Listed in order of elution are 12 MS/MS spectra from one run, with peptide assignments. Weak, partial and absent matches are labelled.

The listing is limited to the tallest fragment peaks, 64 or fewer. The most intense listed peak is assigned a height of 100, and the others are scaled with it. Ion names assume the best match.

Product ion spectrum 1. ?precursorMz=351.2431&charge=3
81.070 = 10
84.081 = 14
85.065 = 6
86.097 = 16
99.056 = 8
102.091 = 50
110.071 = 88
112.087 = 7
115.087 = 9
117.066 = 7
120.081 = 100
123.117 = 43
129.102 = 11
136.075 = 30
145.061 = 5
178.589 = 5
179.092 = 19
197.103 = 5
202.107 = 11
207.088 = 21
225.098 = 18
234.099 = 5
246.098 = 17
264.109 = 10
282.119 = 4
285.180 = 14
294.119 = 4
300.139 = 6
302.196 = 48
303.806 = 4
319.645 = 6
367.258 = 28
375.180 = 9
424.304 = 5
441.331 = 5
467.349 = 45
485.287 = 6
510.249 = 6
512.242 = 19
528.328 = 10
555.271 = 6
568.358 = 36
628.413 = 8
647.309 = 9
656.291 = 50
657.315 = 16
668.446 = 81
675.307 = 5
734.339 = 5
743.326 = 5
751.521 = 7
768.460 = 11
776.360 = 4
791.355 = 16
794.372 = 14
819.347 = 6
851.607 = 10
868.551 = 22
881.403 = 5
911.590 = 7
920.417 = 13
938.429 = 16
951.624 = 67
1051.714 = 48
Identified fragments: no assignments
Call: unidentified
Precursor neutral mass: 1050.707 Da

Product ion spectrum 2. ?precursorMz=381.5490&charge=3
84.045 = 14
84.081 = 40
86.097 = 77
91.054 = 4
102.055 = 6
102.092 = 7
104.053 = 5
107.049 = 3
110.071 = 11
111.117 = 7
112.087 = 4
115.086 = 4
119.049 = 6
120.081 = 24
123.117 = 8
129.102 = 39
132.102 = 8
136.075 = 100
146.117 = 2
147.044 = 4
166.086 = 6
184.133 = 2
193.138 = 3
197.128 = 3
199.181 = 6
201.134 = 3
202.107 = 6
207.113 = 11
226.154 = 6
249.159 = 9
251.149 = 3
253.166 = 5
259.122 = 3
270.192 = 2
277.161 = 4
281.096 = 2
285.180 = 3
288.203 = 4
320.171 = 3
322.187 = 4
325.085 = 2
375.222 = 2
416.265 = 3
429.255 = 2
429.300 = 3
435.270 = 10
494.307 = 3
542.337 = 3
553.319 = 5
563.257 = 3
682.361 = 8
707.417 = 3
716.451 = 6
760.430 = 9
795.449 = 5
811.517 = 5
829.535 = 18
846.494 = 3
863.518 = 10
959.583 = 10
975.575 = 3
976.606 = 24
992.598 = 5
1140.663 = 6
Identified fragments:
- 84.05: immonium E-H2O
- 86.10: immonium L/I
- 102.06: immonium E
- 110.07: immonium H
- 112.09: immonium R-NH3
- 132.10: y1+
- 136.08: immonium Y
- 207.11: a2+
- 270.19: y2-H2O+
- 277.16: y4++
- 288.20: y2+
- 416.27: y3+
- 553.32: y4+
- 682.36: y5+
- 795.45: y6+
Call: AYLIEHQRI (60%); alternatively SFLIEHQRI (30%)
Precursor neutral mass: 1141.625 Da
Probable second peptide in the scan: YIRGSKIRF [z=3] - y1+ 166.09, y2+ 322.19, y3+ 435.27, y6+ 707.42, y7+ 863.52, y8+ 976.61

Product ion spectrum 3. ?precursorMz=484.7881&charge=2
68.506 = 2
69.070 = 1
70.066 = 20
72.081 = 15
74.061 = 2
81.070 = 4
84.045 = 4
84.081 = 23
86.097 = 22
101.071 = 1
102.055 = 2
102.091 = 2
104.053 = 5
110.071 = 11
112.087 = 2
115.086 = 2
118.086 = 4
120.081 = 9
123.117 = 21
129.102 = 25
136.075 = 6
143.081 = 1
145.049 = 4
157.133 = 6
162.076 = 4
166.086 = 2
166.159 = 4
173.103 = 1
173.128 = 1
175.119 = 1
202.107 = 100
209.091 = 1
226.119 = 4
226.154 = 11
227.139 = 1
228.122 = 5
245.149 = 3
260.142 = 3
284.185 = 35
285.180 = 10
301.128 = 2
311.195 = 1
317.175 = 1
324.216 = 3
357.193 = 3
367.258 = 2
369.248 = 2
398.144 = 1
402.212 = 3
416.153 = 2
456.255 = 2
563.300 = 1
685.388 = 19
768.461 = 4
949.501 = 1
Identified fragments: no assignments
Call: unassigned
Precursor neutral mass: 967.562 Da

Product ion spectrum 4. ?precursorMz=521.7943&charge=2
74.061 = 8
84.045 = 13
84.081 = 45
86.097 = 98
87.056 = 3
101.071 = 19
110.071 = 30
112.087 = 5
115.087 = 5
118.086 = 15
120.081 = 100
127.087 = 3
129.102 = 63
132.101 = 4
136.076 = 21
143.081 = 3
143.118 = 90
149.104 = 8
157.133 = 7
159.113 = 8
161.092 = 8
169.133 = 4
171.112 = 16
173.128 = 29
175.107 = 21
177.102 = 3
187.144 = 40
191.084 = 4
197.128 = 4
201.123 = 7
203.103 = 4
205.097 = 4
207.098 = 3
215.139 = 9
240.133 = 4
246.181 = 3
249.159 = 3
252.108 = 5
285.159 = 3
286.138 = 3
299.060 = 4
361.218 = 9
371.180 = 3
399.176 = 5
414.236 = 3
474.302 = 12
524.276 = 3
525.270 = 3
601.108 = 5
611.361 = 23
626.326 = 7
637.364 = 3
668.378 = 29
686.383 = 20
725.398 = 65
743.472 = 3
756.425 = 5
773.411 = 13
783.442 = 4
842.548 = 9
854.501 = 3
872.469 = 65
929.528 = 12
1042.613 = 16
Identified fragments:
- 86.10: immonium L/I
- 110.07: immonium H
- 112.09: immonium R-NH3
- 118.09: y1+
- 120.08: immonium F
- 143.12: a2+
- 171.11: b2+
- 177.10: internal-FG-CO
- 205.10: internal-FG
- 252.11: internal-GGH
- 361.22: y3+
- 399.18: internal-FGGH
- 474.30: y4+
- 611.36: y5+
- 668.38: y6+
- 725.40: y7+
- 872.47: y8+
Call: GIFGGHIRSV (98%)
Theoretical neutral mass: 1041.5720 Da
Protein's organism: Homo sapiens
Precursor neutral mass: 1041.574 Da

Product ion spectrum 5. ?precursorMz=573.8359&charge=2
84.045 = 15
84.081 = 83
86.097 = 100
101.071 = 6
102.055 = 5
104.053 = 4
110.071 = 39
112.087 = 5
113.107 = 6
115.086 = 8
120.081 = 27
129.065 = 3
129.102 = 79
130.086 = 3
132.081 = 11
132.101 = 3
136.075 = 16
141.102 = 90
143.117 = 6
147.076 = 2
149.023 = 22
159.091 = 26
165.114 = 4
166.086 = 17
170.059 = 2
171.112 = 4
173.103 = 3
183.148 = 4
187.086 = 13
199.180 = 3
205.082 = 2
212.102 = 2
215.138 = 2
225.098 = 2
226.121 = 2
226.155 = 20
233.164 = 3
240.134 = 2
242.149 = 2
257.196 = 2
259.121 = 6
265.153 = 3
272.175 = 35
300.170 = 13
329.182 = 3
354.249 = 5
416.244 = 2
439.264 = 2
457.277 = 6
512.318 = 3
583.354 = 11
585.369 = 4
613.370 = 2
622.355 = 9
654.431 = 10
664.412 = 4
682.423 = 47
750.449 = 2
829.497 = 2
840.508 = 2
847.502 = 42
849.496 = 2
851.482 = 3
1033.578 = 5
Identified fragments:
- 84.08: immonium K-NH3
- 86.10: immonium L/I
- 120.08: immonium F
- 159.09: immonium W
- 166.09: y1+
- 265.15: y2+
- 272.18: a2+
- 300.17: b2+
- 329.18: internal-GTAV
- 354.25: internal-PKK
- 512.32: internal-PKKGT
- 583.35: internal-PKKGTA
- 622.36: y6+
- 750.45: y7+
- 829.50: y8-H2O+
- 847.50: y8+
- 1033.58: y9+
Call: IWPKKGTAVF (90%)
Theoretical neutral mass: 1145.6597 Da
Protein's organism: Homo sapiens
Precursor neutral mass: 1145.657 Da

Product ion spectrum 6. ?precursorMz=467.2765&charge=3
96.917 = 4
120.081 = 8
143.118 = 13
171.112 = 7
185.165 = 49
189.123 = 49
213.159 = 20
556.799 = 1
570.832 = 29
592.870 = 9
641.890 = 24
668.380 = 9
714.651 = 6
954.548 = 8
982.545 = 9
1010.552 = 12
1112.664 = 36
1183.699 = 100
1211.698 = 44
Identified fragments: no assignments
Call: no confident match
Precursor neutral mass: 1398.808 Da

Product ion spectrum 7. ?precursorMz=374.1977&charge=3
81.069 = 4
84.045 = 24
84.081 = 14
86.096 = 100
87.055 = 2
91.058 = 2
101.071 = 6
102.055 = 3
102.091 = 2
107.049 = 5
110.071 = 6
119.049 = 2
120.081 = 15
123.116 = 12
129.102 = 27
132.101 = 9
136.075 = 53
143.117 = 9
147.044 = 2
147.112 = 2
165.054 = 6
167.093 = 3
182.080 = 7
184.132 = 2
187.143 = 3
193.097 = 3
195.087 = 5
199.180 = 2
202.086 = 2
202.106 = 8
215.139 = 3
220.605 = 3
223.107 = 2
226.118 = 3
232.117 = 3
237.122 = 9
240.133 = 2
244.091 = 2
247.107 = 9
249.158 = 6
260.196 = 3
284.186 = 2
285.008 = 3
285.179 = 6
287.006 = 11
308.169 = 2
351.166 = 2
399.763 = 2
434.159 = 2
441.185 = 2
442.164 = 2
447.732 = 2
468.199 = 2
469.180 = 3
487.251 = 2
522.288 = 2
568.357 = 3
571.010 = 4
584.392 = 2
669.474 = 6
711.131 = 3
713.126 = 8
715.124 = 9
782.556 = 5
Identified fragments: no assignments
Call: no reliable match
Precursor neutral mass: 1119.571 Da

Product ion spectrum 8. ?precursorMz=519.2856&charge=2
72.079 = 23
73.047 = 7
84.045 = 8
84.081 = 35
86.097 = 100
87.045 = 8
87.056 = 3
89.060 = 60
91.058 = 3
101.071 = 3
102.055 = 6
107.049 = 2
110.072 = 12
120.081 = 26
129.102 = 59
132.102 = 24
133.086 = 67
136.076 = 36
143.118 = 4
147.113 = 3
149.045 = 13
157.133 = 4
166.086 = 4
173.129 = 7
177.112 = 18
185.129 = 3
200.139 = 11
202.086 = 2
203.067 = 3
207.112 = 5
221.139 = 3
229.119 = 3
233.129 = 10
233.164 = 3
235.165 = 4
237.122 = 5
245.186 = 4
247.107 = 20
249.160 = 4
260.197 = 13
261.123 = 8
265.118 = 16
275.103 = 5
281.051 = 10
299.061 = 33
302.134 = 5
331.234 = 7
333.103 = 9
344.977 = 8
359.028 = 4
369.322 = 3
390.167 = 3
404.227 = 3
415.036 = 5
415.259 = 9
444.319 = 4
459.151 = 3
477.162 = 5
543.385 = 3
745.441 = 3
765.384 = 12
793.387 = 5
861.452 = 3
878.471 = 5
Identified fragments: no assignments
Call: unknown
Precursor neutral mass: 1036.557 Da

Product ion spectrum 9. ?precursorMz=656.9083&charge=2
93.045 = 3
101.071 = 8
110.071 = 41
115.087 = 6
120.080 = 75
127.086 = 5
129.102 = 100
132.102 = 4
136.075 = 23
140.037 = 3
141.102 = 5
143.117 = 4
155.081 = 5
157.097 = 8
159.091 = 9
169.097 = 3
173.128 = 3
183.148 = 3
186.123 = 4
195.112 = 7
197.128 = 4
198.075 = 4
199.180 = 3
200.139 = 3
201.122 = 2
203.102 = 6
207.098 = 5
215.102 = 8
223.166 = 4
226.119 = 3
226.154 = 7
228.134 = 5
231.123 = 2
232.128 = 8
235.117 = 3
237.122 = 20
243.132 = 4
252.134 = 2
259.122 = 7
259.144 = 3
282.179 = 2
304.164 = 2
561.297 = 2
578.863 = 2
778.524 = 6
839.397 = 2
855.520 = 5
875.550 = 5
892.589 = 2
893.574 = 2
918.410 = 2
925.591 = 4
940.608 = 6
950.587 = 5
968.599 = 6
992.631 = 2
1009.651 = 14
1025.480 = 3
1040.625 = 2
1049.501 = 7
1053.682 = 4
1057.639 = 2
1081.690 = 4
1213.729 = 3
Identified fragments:
- 120.08: immonium F
- 129.10: a2+
- 157.10: b2+
- 186.12: internal-GK
- 200.14: internal-LN-CO
- 215.10: y2-NH3+
- 228.13: internal-LN
- 232.13: y2+
- 304.16: b3+
- 578.86: y10++
- 855.52: b8+
- 940.61: a9+
- 950.59: b9-H2O+
- 968.60: b9+
- 992.63: y9-NH3+
- 1009.65: y9+
- 1081.69: b10+
Call: GVFPLRGKILNV (80%)
Precursor neutral mass: 1311.802 Da

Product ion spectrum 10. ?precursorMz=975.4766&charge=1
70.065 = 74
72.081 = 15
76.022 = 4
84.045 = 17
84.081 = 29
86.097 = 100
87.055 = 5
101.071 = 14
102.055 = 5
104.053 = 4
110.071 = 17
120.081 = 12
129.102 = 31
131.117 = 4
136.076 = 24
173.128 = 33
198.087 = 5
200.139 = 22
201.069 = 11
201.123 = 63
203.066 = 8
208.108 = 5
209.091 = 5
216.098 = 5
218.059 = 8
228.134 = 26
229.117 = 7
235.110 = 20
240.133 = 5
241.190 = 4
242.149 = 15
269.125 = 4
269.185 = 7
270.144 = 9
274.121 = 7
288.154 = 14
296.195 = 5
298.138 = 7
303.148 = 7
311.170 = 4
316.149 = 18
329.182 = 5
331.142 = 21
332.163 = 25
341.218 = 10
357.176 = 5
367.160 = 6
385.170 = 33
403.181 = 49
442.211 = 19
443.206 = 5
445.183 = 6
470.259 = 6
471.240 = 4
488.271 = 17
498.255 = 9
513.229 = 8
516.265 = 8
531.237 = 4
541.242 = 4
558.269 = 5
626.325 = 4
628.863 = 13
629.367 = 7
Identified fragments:
- 70.07: immonium P
- 84.05: immonium Q-NH3
- 86.10: immonium L/I
- 101.07: immonium Q
- 173.13: a2+
- 201.07: internal-PC
- 201.12: b2+
- 203.07: internal-SD
- 229.12: internal-DI
- 235.11: y2+
- 242.15: internal-IQ
- 288.15: b3+
- 298.14: internal-LSD-H2O
- 316.15: internal-LSD
- 332.16: y3+
- 357.18: internal-DIQ
- 385.17: b4-H2O+
- 403.18: b4+
- 442.21: y4-H2O+
- 488.27: a5+
- 498.26: b5-H2O+
- 516.27: b5+
Call: SLSDIQPCL (90%)
Theoretical neutral mass: 974.4743 Da
Protein's organism: Homo sapiens
Precursor neutral mass: 974.469 Da

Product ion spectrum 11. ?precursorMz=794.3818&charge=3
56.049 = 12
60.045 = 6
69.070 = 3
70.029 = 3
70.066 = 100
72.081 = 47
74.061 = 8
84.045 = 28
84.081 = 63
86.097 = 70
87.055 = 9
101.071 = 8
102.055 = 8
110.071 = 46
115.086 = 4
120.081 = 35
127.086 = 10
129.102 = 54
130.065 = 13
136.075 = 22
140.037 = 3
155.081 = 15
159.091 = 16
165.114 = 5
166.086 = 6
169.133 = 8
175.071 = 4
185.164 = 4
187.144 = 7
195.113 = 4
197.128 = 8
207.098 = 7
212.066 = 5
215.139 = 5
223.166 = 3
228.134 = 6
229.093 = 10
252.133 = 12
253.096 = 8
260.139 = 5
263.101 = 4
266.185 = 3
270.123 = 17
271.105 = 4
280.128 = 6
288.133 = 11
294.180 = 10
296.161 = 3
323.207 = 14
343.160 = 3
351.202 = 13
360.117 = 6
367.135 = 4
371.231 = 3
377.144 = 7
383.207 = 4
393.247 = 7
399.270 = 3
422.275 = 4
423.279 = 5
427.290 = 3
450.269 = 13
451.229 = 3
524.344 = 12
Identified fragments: no assignments
Call: not identified
Precursor neutral mass: 2380.124 Da

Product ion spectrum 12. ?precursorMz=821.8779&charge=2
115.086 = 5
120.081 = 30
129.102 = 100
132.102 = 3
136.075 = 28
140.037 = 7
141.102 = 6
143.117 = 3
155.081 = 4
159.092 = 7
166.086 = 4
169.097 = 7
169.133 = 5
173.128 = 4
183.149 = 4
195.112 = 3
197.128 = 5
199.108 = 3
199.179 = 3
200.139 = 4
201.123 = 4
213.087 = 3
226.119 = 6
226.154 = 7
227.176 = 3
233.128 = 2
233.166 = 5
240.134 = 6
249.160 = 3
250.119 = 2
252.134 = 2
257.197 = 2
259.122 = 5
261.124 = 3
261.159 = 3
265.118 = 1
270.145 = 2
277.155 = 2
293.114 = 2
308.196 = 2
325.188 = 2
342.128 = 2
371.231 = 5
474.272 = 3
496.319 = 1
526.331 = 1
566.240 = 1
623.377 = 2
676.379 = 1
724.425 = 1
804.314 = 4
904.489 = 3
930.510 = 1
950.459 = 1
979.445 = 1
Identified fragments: no assignments
Call: no peptide assigned
Precursor neutral mass: 1641.741 Da

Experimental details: Derived from Homo sapiens. Digestion: none; peptides measured without protease treatment. The data come from Q Exactive.